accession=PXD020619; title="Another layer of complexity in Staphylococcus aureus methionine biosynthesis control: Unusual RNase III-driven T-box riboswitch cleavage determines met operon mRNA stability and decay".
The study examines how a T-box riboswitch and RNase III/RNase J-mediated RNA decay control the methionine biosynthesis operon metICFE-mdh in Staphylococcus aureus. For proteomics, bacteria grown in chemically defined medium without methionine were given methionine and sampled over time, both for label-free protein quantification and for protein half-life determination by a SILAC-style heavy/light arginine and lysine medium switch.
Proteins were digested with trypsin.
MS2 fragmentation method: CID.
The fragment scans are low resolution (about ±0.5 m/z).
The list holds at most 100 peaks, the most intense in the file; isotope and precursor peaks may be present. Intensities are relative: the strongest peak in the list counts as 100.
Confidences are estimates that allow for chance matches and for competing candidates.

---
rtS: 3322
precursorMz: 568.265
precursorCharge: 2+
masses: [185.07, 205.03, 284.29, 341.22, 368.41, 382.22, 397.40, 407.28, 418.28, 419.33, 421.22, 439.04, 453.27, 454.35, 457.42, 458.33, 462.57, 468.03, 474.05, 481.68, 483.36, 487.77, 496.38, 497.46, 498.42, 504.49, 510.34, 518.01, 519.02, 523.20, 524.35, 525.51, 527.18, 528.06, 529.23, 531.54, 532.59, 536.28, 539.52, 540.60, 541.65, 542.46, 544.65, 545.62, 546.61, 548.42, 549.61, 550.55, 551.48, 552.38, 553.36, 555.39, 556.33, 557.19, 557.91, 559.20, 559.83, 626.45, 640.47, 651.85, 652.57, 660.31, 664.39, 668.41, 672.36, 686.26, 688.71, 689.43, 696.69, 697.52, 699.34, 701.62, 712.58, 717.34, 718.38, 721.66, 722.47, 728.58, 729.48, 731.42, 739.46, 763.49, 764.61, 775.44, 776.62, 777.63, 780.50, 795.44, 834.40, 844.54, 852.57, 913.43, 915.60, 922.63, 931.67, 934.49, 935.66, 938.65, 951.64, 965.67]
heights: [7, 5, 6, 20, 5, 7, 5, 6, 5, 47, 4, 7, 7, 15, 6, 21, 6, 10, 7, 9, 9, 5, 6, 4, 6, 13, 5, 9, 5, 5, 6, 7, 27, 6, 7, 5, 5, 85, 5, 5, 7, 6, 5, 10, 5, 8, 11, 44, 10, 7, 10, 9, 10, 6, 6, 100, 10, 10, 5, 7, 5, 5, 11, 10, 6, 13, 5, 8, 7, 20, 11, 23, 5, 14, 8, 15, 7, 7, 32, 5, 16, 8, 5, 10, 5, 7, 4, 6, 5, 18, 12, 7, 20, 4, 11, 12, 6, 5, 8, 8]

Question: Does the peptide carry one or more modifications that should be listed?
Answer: Yes. Reportable: a heavy SILAC label on R9.

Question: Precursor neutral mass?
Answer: 1134.515 Da. Working: subtract the proton mass 1.00728 from the m/z, then multiply by 2.

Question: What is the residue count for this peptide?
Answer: Peptide length = 9 residues.

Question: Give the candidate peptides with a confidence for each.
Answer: GYGEYFPHR[Label:13C(6)15N(4)] (confidence 95%)

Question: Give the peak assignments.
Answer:
185.07	y1
407.28	b4
419.33	y3
458.33	y7^2+
559.20	precursor-18^2+
699.34	b6-18
717.34	b6
718.38	b6 isotope
729.48	y5
915.60	y7
951.64	b8

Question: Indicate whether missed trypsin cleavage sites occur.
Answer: Count: 0.